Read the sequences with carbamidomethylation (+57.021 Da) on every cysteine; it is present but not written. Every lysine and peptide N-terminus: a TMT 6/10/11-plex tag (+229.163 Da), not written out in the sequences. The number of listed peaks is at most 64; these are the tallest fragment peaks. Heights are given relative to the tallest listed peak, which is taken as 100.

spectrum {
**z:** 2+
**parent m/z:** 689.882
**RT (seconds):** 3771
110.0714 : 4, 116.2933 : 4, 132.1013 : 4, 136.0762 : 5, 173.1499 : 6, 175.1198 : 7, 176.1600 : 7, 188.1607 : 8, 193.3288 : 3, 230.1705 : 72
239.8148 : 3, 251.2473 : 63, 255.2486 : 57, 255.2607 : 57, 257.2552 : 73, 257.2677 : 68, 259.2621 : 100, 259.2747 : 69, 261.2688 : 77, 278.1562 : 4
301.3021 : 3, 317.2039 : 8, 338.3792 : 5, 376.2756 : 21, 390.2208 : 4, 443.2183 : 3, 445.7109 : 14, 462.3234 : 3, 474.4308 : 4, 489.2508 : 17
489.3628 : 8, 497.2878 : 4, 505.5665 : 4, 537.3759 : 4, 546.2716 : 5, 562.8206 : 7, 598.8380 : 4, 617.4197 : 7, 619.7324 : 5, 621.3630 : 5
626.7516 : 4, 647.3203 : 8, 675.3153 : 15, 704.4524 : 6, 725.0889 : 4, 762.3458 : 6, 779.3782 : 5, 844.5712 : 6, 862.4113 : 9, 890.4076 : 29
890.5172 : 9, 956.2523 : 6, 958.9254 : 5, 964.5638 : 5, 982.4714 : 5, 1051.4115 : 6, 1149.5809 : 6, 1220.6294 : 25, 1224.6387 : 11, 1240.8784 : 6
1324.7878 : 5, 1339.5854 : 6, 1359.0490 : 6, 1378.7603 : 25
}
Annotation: 230.1705 intact tag, 317.2039 b1, 376.2756 y1, 489.2508 b3, 489.3628 y2, 546.2716 b4, 617.4197 y3, 647.3203 a5, 675.3153 b5, 704.4524 y4, 762.3458 b6, 862.4113 a7, 890.4076 b7, 890.5172 y6, 1378.7603 parent
Candidates:
  SGDGESQIK (fairly confident)
PTMs: only the fixed ones
Share of listed intensity explained: 23%
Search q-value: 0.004
Protein: Translocon-associated protein subunit delta (MGAL_10B033427, A0A8B6GCA5)
Residues: 120-128
Species: Mytilus galloprovincialis
Observed mass: 1377.749 Da
Order not shown by the fragments: G2-D3

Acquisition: The biological material was derived from Mytilus galloprovincialis. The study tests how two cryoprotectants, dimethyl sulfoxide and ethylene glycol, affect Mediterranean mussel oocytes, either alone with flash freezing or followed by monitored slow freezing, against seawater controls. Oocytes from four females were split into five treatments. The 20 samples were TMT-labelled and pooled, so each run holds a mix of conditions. Sample details: material: oocytes; multiplexed conditions: seawater control, DMSO 1.5 M, ethylene glycol 1.5 M, each cryoprotectant with flash freezing or monitored slow freezing; fraction: 2. Enzymatic digestion was performed using trypsin. Spectrometer: LTQ Orbitrap Elite.